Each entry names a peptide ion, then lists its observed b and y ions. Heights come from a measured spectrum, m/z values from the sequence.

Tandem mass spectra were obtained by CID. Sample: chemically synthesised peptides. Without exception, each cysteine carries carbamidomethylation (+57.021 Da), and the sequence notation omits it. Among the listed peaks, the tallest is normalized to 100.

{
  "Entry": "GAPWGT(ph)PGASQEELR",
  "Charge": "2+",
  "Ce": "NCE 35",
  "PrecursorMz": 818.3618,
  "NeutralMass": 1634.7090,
  "data": [[288.2030,2,"y2"],[412.1979,2,"b4"],[417.2456,1,"y3"],[469.2194,1,"b5"],[546.2882,2,"y4"],[650.2334,3,"b6"],[674.3468,2,"y5"],[705.8061,20,"y12^2+"],[754.3325,100,"y13^2+"],[761.3788,7,"y6"],[789.8511,7,"y14^2+"],[832.4159,2,"y7"],[875.3447,1,"b9"],[889.4374,2,"y8"],[986.4902,38,"y9"],[1167.5042,1,"y10"],[1219.4779,1,"b12"],[1224.5256,6,"y11"],[1461.6046,1,"b14"]]
}

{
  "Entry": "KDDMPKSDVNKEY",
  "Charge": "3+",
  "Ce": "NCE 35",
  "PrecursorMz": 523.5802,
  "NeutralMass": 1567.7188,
  "data": [[182.0812,15,"y1"],[244.1292,7,"b2"],[294.1283,4,"b5^2+"],[311.1237,5,"y2"],[358.1758,7,"b6^2+"],[359.1561,17,"b3"],[384.1821,12,"y6^2+"],[401.6918,7,"b7^2+"],[427.6982,15,"y7^2+"],[439.2187,11,"y3"],[459.2053,43,"b8^2+"],[490.1966,15,"b4"],[491.7456,9,"y8^2+"],[508.7395,20,"b9^2+"],[540.2720,19,"y9^2+"],[553.2617,21,"y4"],[565.7610,5,"b10^2+"],[587.2494,11,"b5"],[605.7922,67,"y10^2+"],[629.8085,28,"b11^2+"],[652.3301,33,"y5"],[663.3057,53,"y11^2+"],[694.3297,47,"b12^2+"],[715.3444,23,"b6"],[720.8192,100,"y12^2+"],[767.3570,19,"y6"],[854.3890,37,"y7"],[917.4033,3,"b8"],[982.4840,3,"y8"],[1016.4717,4,"b9"],[1079.5367,4,"y9"],[1130.5146,5,"b10"]]
}

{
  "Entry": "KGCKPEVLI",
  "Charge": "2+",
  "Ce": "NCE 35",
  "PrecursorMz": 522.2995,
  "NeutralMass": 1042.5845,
  "data": [[245.1860,11,"y2"],[346.1544,8,"b3"],[350.6760,2,"b6^2+"],[400.2102,16,"b7^2+"],[456.7522,100,"b8^2+"],[458.2520,3,"y8^2+"],[474.2493,20,"b4"],[570.3497,9,"y5"],[571.3021,3,"b5"],[698.4447,2,"y6"],[700.3447,10,"b6"],[799.4131,28,"b7"],[858.4753,2,"y7"],[912.4971,6,"b8"],[915.4968,19,"y8"]]
}

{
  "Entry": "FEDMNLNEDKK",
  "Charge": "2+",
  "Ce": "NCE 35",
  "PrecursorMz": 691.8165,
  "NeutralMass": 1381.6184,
  "data": [[275.2078,30,"y2"],[277.1183,19,"b2"],[390.2347,12,"y3"],[392.1452,48,"b3"],[430.7273,6,"y7^2+"],[496.2475,30,"y8^2+"],[519.2773,10,"y4"],[523.1857,3,"b4"],[553.7610,100,"y9^2+"],[618.2823,26,"y10^2+"],[633.3203,42,"y5"],[637.2286,10,"b5"],[746.4043,30,"y6"],[750.3127,12,"b6"],[860.4472,54,"y7"],[864.3557,6,"b7"],[991.4877,47,"y8"],[993.3982,11,"b8"],[1106.5146,63,"y9"],[1108.4252,50,"b9"],[1235.5573,3,"y10"],[1236.5201,12,"b10"]]
}

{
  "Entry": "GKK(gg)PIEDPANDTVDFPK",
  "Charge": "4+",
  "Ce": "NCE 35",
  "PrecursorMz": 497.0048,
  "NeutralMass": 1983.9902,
  "data": [[186.1237,3,"b2"],[213.4710,1,"b5^3+"],[244.1656,6,"y2"],[253.6341,1,"y4^2+"],[263.1608,2,"b4^2+"],[303.1683,8,"y5^2+"],[319.7029,6,"b5^2+"],[350.8575,5,"b9^3+"],[353.6921,9,"y6^2+"],[384.2242,17,"b6^2+"],[388.8718,8,"b10^3+"],[391.2340,10,"y3"],[411.2056,6,"y7^2+"],[427.2141,23,"b11^3+"],[428.2616,5,"b3"],[441.7376,22,"b7^2+"],[460.8966,100,"b12^3+"],[468.2271,13,"y8^2+"],[490.2640,7,"b8^2+"],[503.7456,1,"y9^2+"],[506.2609,70,"y4"],[525.3143,2,"b4"],[525.7825,35,"b9^2+"],[532.2618,2,"b14^3+"],[552.2720,3,"y10^2+"],[581.2845,5,"b15^3+"],[582.8040,22,"b10^2+"],[600.6318,29,"y15^3+"],[605.3293,70,"y5"],[609.7855,5,"y11^2+"],[613.6355,3,"b16^3+"],[638.3984,7,"b5"],[640.3175,38,"b11^2+"],[643.3302,6,"y16^3+"],[674.3068,2,"y12^2+"],[690.8413,50,"b12^2+"],[706.3770,11,"y6"],[740.3755,1,"b13^2+"],[767.4410,3,"b6"],[797.8890,3,"b14^2+"],[821.4039,4,"y7"],[882.4680,2,"b7"]]
}

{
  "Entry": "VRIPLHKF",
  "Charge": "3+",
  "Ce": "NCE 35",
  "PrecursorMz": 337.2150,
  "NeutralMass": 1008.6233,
  "data": [[166.0863,3,"y1"],[185.1341,2,"b3^2+"],[216.1237,12,"y3^2+"],[233.6604,23,"b4^2+"],[256.1768,9,"b2"],[290.2025,2,"b5^2+"],[294.1812,7,"y2"],[321.1921,17,"y5^2+"],[358.7319,4,"b6^2+"],[369.2609,55,"b3"],[377.7342,2,"y6^2+"],[422.7794,26,"b7^2+"],[431.2401,100,"y3"],[455.7847,5,"y7^2+"],[466.3136,2,"b4"],[544.3242,5,"y4"],[579.3977,8,"b5"],[641.3770,2,"y5"],[716.4566,2,"b6"]]
}

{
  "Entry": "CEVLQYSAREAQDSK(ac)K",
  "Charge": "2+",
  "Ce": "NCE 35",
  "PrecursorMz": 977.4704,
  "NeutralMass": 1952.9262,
  "data": [[290.0805,3,"b2"],[317.2183,6,"y2"],[389.1489,21,"b3"],[404.2504,30,"y3"],[502.2330,5,"b4"],[519.2773,15,"y4"],[618.7875,2,"b10^2+"],[630.2916,10,"b5"],[647.3359,4,"y5"],[654.3061,2,"b11^2+"],[662.8282,4,"y11^2+"],[718.3730,28,"y6"],[726.8575,4,"y12^2+"],[775.8488,8,"b13^2+"],[783.3995,15,"y13^2+"],[793.3549,5,"b6"],[819.3649,1,"b14^2+"],[832.9338,28,"y14^2+"],[847.4156,3,"y7"],[880.3869,3,"b7"],[897.4550,1,"y15^2+"],[904.4176,4,"b15^2+"],[951.4241,4,"b8"],[1003.5167,12,"y8"],[1074.5538,8,"y9"],[1107.5251,12,"b9"],[1161.5858,36,"y10"],[1236.5677,20,"b10"],[1307.6049,34,"b11"],[1324.6492,31,"y11"],[1435.6635,34,"b12"],[1452.7078,18,"y12"],[1550.6904,100,"b13"],[1565.7919,11,"y13"],[1637.7224,13,"b14"],[1807.8279,5,"b15"]]
}

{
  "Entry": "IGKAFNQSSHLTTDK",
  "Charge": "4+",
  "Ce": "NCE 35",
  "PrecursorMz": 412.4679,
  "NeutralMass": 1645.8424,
  "data": [[316.1818,1,"b6^2+"],[357.6927,3,"y6^2+"],[363.1874,2,"y3"],[370.2449,2,"b4"],[380.2110,1,"b7^2+"],[395.2121,2,"b11^3+"],[401.2087,3,"y7^2+"],[444.7247,9,"y8^2+"],[464.2351,2,"y4"],[492.9196,6,"y13^3+"],[500.9196,4,"b14^3+"],[508.7540,2,"y9^2+"],[511.9267,100,"y14^3+"],[535.7725,4,"b10^2+"],[565.7755,1,"y10^2+"],[577.3192,1,"y5"],[639.3097,1,"y11^2+"],[674.8282,6,"y12^2+"]]
}

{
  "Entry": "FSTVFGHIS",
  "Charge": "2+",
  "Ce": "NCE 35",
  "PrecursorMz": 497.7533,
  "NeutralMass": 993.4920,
  "data": [[207.1108,11,"y4^2+"],[219.1339,2,"y2"],[235.1077,18,"b2"],[330.1792,7,"y6^2+"],[336.1554,5,"b3"],[356.1928,5,"y3"],[380.7030,7,"y7^2+"],[388.6899,2,"b7^2+"],[413.2143,36,"y4"],[435.2238,14,"b4"],[445.2320,20,"b8^2+"],[560.2827,100,"y5"],[582.2922,9,"b5"],[659.3511,25,"y6"],[760.3988,50,"y7"],[776.3726,5,"b7"],[847.4308,7,"y8"],[889.4567,5,"b8"]]
}

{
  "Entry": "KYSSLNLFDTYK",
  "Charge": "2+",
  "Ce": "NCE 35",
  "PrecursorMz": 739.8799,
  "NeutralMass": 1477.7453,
  "data": [[292.1656,8,"b2"],[310.1761,11,"y2"],[347.1819,3,"b6^2+"],[379.1976,28,"b3"],[393.7053,5,"y6^2+"],[403.7240,5,"b7^2+"],[411.2238,57,"y3"],[450.7267,23,"y7^2+"],[466.2296,14,"b4"],[477.2582,6,"b8^2+"],[507.2687,8,"y8^2+"],[526.2507,28,"y4"],[534.7717,6,"b9^2+"],[579.3137,36,"b5"],[585.2955,10,"b10^2+"],[594.3008,22,"y10^2+"],[666.8271,22,"b11^2+"],[673.3192,100,"y5"],[675.8325,47,"y11^2+"],[693.3566,31,"b6"],[786.4033,29,"y6"],[806.4407,19,"b7"],[900.4462,53,"y7"],[953.5091,17,"b8"],[1013.5302,43,"y8"],[1068.5360,45,"b9"],[1100.5623,100,"y9"],[1169.5837,12,"b10"],[1187.5942,2,"y10"],[1332.6471,9,"b11"],[1350.6576,7,"y11"]]
}

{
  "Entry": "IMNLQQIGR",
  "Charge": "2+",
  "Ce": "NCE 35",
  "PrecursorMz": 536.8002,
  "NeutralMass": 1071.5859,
  "data": [[175.1190,3,"y1"],[232.1404,25,"y2"],[245.1318,16,"b2"],[345.2245,18,"y3"],[359.1747,19,"b3"],[414.7379,14,"y7^2+"],[472.2588,16,"b4"],[473.2831,35,"y4"],[480.2582,18,"y8^2+"],[600.3174,11,"b5"],[601.3416,54,"y5"],[714.4257,23,"y6"],[728.3760,9,"b6"],[828.4686,100,"y7"],[841.4600,16,"b7"],[898.4815,5,"b8"],[959.5091,6,"y8"]]
}